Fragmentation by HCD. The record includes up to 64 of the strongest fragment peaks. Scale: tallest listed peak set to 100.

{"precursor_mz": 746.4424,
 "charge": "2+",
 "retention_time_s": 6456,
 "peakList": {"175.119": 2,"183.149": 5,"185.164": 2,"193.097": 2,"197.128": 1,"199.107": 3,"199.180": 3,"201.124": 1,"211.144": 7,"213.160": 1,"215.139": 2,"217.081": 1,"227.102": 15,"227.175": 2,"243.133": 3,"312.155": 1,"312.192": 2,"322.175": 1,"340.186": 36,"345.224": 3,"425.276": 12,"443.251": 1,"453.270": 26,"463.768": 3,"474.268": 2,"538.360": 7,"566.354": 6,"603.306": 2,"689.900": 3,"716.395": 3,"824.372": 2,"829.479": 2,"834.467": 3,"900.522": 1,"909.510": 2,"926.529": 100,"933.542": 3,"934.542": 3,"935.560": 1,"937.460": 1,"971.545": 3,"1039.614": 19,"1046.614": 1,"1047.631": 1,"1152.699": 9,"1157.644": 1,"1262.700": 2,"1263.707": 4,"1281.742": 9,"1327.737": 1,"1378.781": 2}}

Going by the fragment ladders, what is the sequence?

Since the precursor at m/z 746.4424 has charge 2+, its neutral mass is 1490.870 Da.

y series, read from the C-terminus, beginning at water plus a proton (19.018):
y1 175.119: +156.101 = R
y3 345.224: +170.105 = a gap (could be A + V, or G + L/I, in either order)
y4 474.268: +129.044 = E
y5 603.306: +129.038 = E
y6 716.395: +113.089 = L/I
y7 829.479: +113.084 = L/I
y8 926.529: +97.050 = P
y9 1039.614: +113.085 = L/I
y10 1152.699: +113.085 = L/I
y11 1281.742: +129.043 = E
y12 1378.781: +97.039 = P
How far from the last y ion to MH+? 113.10 = L/I

In the b series, reading runs from the N-terminus and begins at a proton (1.007):
b2 211.144: +210.137 = a gap (could be L/I + P, in either order)
b3 340.186: +129.042 = E
b4 453.270: +113.084 = L/I
b5 566.354: +113.084 = L/I

Putting the steps together: LPELLPLLEE[170.105 Da]R. This is not a full sequence. L stands for leucine or isoleucine, which have the same mass.

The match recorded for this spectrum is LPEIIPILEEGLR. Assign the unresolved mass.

GL accounts for the 170.105 gap (calc. 170.106).
The whole peptide comes to 1490.871 Da, against 1490.870 measured.

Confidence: 0.99
Marked peaks:
175.119  y1
183.149  a2
199.107  internal-PE-28
199.180  internal-II-28
211.144  b2
215.139  internal-EI-28
227.102  internal-PE
227.175  internal-II
243.133  internal-EI
312.192  a3
322.175  b3-18
340.186  b3
345.224  y3
425.276  a4
453.270  b4
463.768  y8^2+
474.268  y4
538.360  a5
566.354  b5
603.306  y5
689.900  y12^2+
716.395  y6
829.479  y7
909.510  y8-17
926.529  y8
1039.614  y9
1152.699  y10
1281.742  y11
1378.781  y12